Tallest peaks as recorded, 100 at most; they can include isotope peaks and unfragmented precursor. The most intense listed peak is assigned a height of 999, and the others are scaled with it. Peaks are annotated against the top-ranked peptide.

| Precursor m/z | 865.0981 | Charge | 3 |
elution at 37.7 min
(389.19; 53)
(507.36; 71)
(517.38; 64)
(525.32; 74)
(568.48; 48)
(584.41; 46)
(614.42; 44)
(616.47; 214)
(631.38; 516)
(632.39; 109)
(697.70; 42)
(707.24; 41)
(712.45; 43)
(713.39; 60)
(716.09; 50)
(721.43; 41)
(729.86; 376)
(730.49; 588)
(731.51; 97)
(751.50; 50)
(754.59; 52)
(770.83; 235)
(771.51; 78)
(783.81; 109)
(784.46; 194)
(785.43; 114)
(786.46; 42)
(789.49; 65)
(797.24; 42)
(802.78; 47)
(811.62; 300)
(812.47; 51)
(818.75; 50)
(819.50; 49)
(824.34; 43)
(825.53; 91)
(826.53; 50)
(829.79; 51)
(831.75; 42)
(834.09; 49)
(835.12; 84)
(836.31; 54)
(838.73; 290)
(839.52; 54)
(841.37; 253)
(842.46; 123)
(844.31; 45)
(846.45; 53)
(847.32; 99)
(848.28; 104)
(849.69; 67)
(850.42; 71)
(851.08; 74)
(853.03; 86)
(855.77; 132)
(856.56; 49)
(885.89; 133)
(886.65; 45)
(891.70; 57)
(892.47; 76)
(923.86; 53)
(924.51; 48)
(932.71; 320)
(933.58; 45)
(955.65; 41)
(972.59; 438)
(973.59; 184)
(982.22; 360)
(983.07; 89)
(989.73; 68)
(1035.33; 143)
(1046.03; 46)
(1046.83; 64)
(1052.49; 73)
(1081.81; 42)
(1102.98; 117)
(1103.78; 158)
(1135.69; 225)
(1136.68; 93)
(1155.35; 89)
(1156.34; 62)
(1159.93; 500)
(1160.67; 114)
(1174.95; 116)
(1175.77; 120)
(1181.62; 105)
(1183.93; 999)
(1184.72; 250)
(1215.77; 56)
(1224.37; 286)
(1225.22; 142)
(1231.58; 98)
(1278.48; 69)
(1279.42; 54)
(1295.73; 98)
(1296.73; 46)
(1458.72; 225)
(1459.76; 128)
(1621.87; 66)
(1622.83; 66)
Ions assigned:
y3 +LEK: 389.19
y4 +Q: 517.38
y5 +N: 631.38
y6 +V: 730.49
y8 +LE: 972.59
y9 +Y: 1135.69
y9++: 568.48
y12++ +ENY: 771.51
y16++: 1035.33
y19++ +PTV: 1183.93
b5: 525.32
b7 +NE(+57.02): 825.53
b9 +NL: 1052.49
b10 +E: 1181.62
b11 +N: 1295.73
b12 +Y: 1458.72
b12++: 729.86
b13 +Y: 1621.87
b13++: 811.62
b15++ +LE: 932.71
b16++ +V: 982.22
b18++ +NQ: 1102.98
b19++ +L: 1159.93
b20++ +E: 1224.37
y6-H2O: 712.45
y6-NH3: 713.39
b5-H2O: 507.36
y5 iso1: 632.39
y6 iso1: 731.51
b7 iso1: 826.53
y8 iso1: 973.59
y9 iso1: 1136.68
b11 iso1: 1296.73
b12 iso1: 1459.76
b13 iso1: 1622.83
Best hit: NIPTVNE(+57.02)NLENYYLEVNQLEK, 0.60; else NIPTVNENLE(+57.02)NYYLEVNQLEK, 0.05; else none of these, 0.35
The site of the modification is ambiguous.

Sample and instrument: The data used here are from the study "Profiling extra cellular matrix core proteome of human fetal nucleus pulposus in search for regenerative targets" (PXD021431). Origin (species): Homo sapiens. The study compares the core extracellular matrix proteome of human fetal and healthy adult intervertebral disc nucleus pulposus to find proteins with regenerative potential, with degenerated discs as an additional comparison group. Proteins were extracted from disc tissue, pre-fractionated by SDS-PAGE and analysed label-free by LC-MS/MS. The sample was digested using trypsin. Data were collected with CID fragmentation on LTQ Orbitrap Velos. Fragment tolerance: 0.5 m/z.